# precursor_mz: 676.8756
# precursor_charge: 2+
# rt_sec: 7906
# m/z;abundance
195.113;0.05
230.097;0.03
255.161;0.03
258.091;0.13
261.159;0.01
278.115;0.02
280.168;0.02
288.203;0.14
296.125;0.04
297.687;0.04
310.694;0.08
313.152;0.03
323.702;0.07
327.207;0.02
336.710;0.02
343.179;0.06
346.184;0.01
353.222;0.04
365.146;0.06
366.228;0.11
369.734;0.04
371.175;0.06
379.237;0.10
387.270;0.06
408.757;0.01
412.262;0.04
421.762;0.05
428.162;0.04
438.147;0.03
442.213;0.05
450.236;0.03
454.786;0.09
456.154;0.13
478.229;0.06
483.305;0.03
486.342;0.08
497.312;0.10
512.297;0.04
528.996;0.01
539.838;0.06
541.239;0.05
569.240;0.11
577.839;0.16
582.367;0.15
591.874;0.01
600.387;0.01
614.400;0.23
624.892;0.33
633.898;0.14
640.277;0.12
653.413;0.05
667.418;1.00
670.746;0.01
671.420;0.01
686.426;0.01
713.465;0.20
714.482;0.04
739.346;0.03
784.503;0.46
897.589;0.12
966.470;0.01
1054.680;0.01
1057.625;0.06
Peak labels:
278.115	b3-H2O+
288.203	y2+
296.125	b3+
371.175	int PC(cam)I
387.270	y3+
428.162	a4+
438.147	b4-H2O+
442.213	int PC(cam)IA
456.154	b4+
483.305	int QVVR
486.342	y4+
569.240	b5+
577.839	y10++
614.400	y5+
640.277	b6+
713.465	y6+
739.346	b7+
784.503	y7+
897.589	y8+
966.470	b9+
1057.625	y9+
Assignment: (pyro)-QSPC(cam)IAVQVVRI
P(correct): 0.99
Runners-up: -
Modifications: cyclisation to pyroglutamate on the N-terminus and carbamidomethylation on C4 | Formula: C59H101N17O17S | Calculated monoisotopic mass: 1351.7282 Da | Mass error: +6.2 ppm | Share of listed intensity explained: 39% | Source protein: DNA polymerase alpha subunit B (POLA2, Q14181) | Protein positions: 587-598 | Taxon: Homo sapiens | Observed mass: 1351.737 Da | Order not shown by the fragments: Q1-S2, R11-I12

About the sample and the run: Biological source: Homo sapiens. The peptide ions were fragmented by HCD.